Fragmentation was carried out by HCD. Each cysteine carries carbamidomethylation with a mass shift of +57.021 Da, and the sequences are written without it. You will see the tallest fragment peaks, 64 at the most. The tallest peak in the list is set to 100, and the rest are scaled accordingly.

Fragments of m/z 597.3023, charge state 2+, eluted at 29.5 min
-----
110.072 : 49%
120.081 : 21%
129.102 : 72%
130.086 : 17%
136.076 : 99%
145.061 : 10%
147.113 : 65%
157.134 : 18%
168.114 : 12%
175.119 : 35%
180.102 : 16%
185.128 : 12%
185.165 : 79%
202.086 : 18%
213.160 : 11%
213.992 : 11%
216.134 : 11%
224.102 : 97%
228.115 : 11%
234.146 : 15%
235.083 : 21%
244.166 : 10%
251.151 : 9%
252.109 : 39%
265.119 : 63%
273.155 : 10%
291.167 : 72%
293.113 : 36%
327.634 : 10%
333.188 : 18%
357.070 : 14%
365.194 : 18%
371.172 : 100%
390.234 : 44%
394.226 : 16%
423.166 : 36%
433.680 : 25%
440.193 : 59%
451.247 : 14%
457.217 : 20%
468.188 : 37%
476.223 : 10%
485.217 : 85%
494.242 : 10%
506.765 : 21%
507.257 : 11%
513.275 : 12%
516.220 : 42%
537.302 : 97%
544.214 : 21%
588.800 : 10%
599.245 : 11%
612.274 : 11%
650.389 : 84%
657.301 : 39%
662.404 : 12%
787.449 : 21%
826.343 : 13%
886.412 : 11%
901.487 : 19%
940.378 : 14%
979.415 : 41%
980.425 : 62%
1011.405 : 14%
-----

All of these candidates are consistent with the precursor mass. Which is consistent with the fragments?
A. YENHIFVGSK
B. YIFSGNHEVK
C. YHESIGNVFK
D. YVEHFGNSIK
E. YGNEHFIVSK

Answer: A
Matches among the b and y ions: 13 for A, 1 for B, 1 for C, 2 for D and 2 for E.

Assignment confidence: 99%
Fragment matches: imm(Y) = 136.076; y5 = 537.302; y6 = 650.389; y1-H2O = 129.102; y3 = 291.167; y1 = 147.113; a2 = 265.119; imm(H) = 110.072; y4 = 390.234; a4 = 516.220; b5 = 657.301; internal-NH = 252.109; b2 = 293.113; y7 = 787.449; b4 = 544.214; imm(F) = 120.081; y9-H2O++ = 506.765; y8 = 901.487; internal-NHI = 365.194; y1-NH3 = 130.086; y7++ = 394.226; y2 = 234.146; y8++ = 451.247; b7-NH3 = 886.412; y2-H2O = 216.134; y9-NH3++ = 507.257; internal-GS = 145.061; y3-H2O = 273.155; internal-HI = 251.151